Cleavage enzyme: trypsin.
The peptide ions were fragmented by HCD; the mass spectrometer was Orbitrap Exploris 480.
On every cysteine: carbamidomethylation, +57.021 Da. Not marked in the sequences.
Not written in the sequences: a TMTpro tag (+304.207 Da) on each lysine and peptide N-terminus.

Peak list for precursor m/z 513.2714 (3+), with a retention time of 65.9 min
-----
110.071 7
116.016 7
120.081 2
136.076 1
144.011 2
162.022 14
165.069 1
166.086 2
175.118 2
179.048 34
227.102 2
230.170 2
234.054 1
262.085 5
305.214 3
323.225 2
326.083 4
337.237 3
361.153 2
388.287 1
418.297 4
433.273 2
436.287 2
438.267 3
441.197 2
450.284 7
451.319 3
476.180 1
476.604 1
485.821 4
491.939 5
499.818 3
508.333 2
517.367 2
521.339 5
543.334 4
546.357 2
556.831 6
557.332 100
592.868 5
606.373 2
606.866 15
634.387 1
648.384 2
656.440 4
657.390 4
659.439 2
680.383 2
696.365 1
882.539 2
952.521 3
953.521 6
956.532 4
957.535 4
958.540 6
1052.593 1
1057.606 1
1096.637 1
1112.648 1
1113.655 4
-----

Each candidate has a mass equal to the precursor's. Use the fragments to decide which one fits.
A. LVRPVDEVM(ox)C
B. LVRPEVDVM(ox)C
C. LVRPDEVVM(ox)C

Answer: B

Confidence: confident, 99%
Ions assigned: b7 2+ 557.332, y1 179.048, b8 2+ 606.866, b5 2+ 450.284, precursor-CH4SO 3+ 491.939, y2-CH4SO 262.085, b7 1113.655, b1 418.297, y2 326.083, b3-NH3 656.440, b6 2+ 499.818, whole tag 305.214, b3 2+ 337.237, b5-NH3 882.539, int. PEVD 441.197, y3-CH4SO 361.153, b9 2+ 680.383, b2 517.367, int. PE 227.102, b7-NH3 1096.637, y4-CH4SO 476.180